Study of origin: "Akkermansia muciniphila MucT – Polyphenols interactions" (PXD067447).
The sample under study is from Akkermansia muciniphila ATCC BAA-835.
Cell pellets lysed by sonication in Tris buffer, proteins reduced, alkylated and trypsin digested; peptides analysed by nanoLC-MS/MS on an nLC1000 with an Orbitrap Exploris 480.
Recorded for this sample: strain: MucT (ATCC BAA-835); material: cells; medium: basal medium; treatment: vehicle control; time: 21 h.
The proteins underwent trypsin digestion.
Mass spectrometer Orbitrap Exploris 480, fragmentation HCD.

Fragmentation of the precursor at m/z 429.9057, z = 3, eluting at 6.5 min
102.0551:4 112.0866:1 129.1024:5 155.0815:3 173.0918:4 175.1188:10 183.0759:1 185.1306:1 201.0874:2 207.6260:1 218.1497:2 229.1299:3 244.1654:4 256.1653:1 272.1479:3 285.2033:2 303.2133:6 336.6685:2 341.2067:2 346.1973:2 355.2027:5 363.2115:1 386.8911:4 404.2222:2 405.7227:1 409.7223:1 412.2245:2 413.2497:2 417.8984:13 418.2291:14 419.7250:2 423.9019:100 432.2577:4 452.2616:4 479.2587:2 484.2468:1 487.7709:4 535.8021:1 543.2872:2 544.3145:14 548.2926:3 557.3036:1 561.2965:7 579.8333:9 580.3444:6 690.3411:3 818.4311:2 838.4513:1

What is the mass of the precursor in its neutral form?
1286.695 Da, the result of (m/z minus 1.00728) times 3.

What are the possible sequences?
- EALRKEEEKR 0.99

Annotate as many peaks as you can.
a1 102.0551 | immonium R-NH3 112.0866 | a2 173.0918 | y1 175.1188 | b2-H2O 183.0759 | b2 201.0874 | y3-H2O^2+ 207.6260 | y4-H2O^2+ 272.1479 | y2-H2O 285.2033 | y2 303.2133 | y5-H2O^2+ 336.6685 | b6-H2O^2+ 355.2027 | y8^3+ 363.2115 | y9^3+ 386.8911 | y6^2+ 409.7223 | b7-H2O^2+ 419.7250 | prec-H2O^3+ 423.9019 | y3 432.2577 | b4-H2O 452.2616 | y7-NH3^2+ 479.2587 | b8-H2O^2+ 484.2468 | y7^2+ 487.7709 | y8-NH3^2+ 535.8021 | y4-H2O 543.2872 | y8^2+ 544.3145 | b9-H2O^2+ 548.2926 | b9^2+ 557.3036 | y4 561.2965 | y9^2+ 579.8333 | y5 690.3411 | y6 818.4311 | b7-H2O 838.4513